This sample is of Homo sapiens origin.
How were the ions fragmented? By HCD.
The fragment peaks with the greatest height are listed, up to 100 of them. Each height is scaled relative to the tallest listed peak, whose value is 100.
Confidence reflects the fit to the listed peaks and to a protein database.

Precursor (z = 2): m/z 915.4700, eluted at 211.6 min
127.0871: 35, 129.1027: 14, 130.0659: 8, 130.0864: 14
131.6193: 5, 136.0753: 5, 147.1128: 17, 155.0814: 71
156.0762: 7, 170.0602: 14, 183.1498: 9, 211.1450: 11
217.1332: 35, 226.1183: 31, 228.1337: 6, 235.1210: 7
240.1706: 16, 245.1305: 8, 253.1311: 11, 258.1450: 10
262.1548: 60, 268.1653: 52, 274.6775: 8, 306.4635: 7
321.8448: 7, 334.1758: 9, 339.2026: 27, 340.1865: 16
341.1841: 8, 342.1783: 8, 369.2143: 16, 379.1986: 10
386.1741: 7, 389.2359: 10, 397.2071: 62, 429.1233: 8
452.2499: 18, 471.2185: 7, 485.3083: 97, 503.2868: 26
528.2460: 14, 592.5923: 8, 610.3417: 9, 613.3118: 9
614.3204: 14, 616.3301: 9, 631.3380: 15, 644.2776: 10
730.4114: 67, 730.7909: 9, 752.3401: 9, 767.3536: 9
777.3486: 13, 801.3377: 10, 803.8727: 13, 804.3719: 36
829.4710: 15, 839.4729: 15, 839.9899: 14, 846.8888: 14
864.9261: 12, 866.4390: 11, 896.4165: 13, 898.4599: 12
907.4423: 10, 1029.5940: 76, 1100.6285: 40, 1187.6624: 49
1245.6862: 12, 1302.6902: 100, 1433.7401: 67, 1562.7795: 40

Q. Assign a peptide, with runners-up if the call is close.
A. GPLEMDSALSVVQNLEK, probability 0.99

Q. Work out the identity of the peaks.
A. 147.1128 = y1, 389.2359 = y3, 503.2868 = y4, 631.3380 = y5, 730.4114 = y6, 829.4710 = y7, 1029.5940 = y9, 1100.6285 = y10, 1187.6624 = y11, 1302.6902 = y12, 1433.7401 = y13, 1562.7795 = y14, 155.0814 = b2, 268.1653 = b3, 397.2071 = b4, 528.2460 = b5, 801.3377 = b8, 129.1027 = y1-18, 130.0864 = y1-17, 258.1450 = y2-18, 614.3204 = y5-17, 379.1986 = b4-18, 896.4165 = b9-18, 127.0871 = a2, 240.1706 = a3, 369.2143 = a4, 183.1498 = PL-28 internal, 211.1450 = PL internal, 228.1337 = VQ internal, 340.1865 = PLE internal, 342.1783 = VQN internal